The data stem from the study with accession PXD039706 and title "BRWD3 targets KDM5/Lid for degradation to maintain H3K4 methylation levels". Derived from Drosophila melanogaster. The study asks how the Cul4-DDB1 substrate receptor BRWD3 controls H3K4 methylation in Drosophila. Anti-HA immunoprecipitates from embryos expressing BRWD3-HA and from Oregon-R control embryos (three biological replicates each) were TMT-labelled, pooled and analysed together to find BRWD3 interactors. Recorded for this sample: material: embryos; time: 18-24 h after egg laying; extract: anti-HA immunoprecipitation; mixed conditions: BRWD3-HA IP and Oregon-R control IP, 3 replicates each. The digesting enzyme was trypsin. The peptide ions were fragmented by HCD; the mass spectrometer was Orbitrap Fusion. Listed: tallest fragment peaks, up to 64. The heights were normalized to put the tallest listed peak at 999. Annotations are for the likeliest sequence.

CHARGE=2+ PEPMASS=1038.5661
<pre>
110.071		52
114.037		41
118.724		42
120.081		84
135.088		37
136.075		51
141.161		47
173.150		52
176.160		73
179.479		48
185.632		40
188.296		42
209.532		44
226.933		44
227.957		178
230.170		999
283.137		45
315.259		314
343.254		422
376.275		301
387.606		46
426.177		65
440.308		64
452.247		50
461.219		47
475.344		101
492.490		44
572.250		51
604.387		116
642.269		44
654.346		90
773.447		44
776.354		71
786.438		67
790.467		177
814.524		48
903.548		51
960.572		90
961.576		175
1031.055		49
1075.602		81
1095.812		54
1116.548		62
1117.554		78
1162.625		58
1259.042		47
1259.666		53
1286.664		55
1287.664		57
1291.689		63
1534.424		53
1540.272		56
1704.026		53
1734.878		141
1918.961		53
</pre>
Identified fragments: 230.170 -> whole tag, 343.254 -> b_1, 315.259 -> a_1, 376.275 -> y_1, 790.467 -> y_4, 604.387 -> y_3, 475.344 -> y_2, 960.572 -> y_6, 1075.602 -> y_7, 1117.554 -> b_8 M+1, 786.438 -> b_5, 440.308 -> b_2, 1116.548 -> b_8, 1162.625 -> y_8, 1287.664 -> b_10 M+1, 1286.664 -> b_10, 903.548 -> y_5, 572.250 -> int(PMSQQ), 773.447 -> y_4-17
What it could be:
  (tmt)-LPMSQQSDGIWEVK(tmt) [0.99]
Molecular formula: C87[13C]8H152N20[15N]2O27S | Calculated monoisotopic mass: 2075.1127 Da | Error: +2.4 ppm | Intensity explained: 59% | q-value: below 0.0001 | Source protein: LD23292p (Mcr, Q9VLT3) | Residues: 598-611 | Precursor neutral mass: 2075.118 Da